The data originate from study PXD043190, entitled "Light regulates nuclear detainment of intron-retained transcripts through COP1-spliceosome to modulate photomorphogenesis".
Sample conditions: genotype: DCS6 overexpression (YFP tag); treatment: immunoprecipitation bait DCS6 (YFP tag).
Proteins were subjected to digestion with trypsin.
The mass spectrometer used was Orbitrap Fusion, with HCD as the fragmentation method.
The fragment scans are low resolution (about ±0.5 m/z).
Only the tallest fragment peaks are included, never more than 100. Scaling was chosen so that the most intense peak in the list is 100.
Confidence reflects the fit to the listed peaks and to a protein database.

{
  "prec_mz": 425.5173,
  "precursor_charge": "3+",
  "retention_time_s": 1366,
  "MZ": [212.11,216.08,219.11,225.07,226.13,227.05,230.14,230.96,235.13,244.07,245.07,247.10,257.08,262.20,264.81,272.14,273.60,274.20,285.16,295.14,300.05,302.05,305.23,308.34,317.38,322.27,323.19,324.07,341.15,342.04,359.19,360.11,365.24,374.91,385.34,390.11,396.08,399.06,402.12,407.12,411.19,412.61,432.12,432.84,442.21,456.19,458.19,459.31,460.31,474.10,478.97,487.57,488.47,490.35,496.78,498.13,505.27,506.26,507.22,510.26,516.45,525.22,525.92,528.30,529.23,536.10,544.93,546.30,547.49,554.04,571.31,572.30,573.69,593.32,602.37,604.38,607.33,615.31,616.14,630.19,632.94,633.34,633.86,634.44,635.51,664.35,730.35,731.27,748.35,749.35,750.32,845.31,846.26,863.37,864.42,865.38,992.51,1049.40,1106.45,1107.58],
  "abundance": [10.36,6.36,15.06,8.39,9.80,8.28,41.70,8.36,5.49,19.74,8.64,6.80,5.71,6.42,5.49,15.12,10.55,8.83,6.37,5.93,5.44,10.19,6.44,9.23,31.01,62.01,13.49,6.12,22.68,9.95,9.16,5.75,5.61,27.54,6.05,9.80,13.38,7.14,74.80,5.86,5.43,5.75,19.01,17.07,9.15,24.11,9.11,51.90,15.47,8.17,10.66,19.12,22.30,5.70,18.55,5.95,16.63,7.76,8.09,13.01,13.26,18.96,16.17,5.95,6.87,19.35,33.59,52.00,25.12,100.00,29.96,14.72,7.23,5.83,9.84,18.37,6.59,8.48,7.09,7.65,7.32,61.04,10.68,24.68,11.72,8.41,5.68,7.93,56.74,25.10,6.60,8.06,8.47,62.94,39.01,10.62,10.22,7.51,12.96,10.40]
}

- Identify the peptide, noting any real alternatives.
  APGGEDDSSHFR
Probability: 99%

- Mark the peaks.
  226.13 b3, 230.14 y3^2, 305.23 y2-NH3, 317.38 y5^2, 322.27 y2, 365.24 b8^2, 374.91 y6^2, 402.12 y11^3, 432.12 y7^2, 442.21 y3-NH3, 459.31 y3, 460.31 y3 M+1, 496.78 y8^2, 525.22 y9^2, 528.30 y4-H2O, 529.23 y4-NH3, 544.93 y10-H2O^2, 546.30 y4, 547.49 y4 M+1, 554.04 y10^2, 593.32 y11-H2O^2, 602.37 y11^2, 615.31 y5-H2O, 633.34 y5, 730.35 y6-H2O, 748.35 y6, 749.35 y6 M+1, 863.37 y7, 864.42 y7 M+1, 992.51 y8, 1049.40 y9, 1106.45 y10, 1107.58 y10 M+1

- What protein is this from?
  AT3g19120/MVI11_3 (At3g19120, Q9LJL8), residues 275 to 286; it is shared, with other genes numbering 2.

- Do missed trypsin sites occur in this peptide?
  Zero missed sites.